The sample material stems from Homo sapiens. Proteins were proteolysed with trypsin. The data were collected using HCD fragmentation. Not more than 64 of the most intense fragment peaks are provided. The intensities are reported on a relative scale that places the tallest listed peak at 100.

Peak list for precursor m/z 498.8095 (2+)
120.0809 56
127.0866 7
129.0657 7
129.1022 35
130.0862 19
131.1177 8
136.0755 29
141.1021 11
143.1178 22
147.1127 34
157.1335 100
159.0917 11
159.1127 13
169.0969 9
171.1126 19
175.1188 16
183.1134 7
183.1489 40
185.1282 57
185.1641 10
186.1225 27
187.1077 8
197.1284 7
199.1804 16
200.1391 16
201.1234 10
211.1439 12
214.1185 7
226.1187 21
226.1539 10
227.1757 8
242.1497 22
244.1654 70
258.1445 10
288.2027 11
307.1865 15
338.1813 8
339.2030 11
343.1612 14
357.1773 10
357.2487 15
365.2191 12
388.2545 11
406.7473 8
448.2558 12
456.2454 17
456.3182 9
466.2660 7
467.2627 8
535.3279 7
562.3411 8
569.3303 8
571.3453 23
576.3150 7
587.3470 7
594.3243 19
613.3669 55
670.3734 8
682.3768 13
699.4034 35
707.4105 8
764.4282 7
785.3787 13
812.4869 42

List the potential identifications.
ALLQDVLPK, very high

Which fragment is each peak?
147.1127	y1+
244.1654	y2+
357.2487	y3+
456.3182	y4+
571.3453	y5+
699.4034	y6+
812.4869	y7+
406.7473	y7++
185.1282	b2+
129.1022	y1-H2O+
130.0862	y1-NH3+
226.1539	y2-H2O+
682.3768	y6-NH3+
157.1335	a2+
343.1612	int(QDV)
357.1773	int(LQD)
456.2454	int(LQDV)

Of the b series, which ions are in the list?
b2.

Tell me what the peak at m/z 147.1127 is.
For m/z 147.1127, the assignment is y1+: the last residue (K), charge 1+.

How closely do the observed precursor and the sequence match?
Computed m/z 498.8080, giving +2.9 ppm error.